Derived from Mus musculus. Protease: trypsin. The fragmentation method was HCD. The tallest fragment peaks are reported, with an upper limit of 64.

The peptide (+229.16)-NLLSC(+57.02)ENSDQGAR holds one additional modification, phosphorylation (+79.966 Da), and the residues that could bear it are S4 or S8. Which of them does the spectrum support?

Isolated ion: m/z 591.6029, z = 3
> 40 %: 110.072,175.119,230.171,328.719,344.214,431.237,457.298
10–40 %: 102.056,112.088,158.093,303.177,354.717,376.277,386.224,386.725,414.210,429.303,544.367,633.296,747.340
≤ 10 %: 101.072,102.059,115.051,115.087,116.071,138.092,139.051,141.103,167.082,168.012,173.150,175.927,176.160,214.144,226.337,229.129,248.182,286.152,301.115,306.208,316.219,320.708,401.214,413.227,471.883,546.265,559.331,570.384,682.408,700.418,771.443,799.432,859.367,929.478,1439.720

Placement on S4 fits y6 at 633.296 and y7 at 747.340; placement on S8 does not. Position of the modification: S4. Written out: (+229.16)-NLLS(+79.97)C(+57.02)ENSDQGAR.

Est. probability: 99%
Fragment matches: 101.072 -> imm(Q); 102.056 -> imm(E); 112.088 -> imm(R-NH3); 158.093 -> y1-NH3; 175.119 -> y1; 229.129 -> y2-NH3; 230.171 -> tag ion; 286.152 -> y3-NH3; 301.115 -> int. DQG; 303.177 -> y3; 316.219 -> a1; 344.214 -> b1; 413.227 -> y4-H2O; 414.210 -> y4-NH3; 429.303 -> a2; 431.237 -> y4; 457.298 -> b2; 546.265 -> y5; 570.384 -> b3; 633.296 -> y6; 747.340 -> y7; 799.432 -> b5-H3PO4